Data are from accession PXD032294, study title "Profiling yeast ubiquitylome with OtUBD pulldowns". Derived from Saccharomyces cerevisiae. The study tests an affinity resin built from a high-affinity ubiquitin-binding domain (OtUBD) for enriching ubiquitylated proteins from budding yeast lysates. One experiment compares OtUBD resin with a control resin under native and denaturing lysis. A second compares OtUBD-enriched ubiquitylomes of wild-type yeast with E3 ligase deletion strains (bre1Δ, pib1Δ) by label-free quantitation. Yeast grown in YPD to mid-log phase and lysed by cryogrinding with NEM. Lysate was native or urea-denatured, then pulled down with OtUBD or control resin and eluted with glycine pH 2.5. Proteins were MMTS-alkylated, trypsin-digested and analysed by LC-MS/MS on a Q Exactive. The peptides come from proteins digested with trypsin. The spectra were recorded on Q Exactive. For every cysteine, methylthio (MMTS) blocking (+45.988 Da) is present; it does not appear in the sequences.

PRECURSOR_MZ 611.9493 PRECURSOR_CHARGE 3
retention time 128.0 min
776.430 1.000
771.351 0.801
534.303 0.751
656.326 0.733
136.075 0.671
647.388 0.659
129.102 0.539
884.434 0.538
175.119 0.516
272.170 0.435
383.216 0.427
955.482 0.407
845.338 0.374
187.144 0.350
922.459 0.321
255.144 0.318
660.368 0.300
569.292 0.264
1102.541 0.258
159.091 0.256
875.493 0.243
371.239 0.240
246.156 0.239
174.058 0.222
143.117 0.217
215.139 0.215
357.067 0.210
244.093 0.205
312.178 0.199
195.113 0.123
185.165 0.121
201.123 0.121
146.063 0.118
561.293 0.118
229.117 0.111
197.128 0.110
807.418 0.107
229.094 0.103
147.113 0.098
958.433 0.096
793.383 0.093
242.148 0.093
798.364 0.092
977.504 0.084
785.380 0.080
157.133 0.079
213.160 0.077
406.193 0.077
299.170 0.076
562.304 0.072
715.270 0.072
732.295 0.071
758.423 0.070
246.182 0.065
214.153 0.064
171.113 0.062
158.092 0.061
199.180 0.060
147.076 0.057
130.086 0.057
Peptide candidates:
  GGNM[+15.9949]DQLFALDSWAHR, 99%
PTMs: oxidation on M4
Source protein: Arginyl-tRNA--protein transferase 1 (ATE1, P16639)
Organism: Saccharomyces cerevisiae
Measured neutral mass: 1832.826 Da
Order not fixed by the main ion series: G1-N3, M4-L7
Peak identities:
* 158.092 = y1-NH3+
* 159.091 = imm. W
* 175.119 = y1+
* 229.094 = b3+
* 312.178 = y2+
* 383.216 = y3+
* 569.292 = y4+
* 656.326 = y5+
* 715.270 = b7-NH3+
* 732.295 = b7+
* 771.351 = y6+
* 884.434 = y7+
* 955.482 = y8+
* 1102.541 = y9+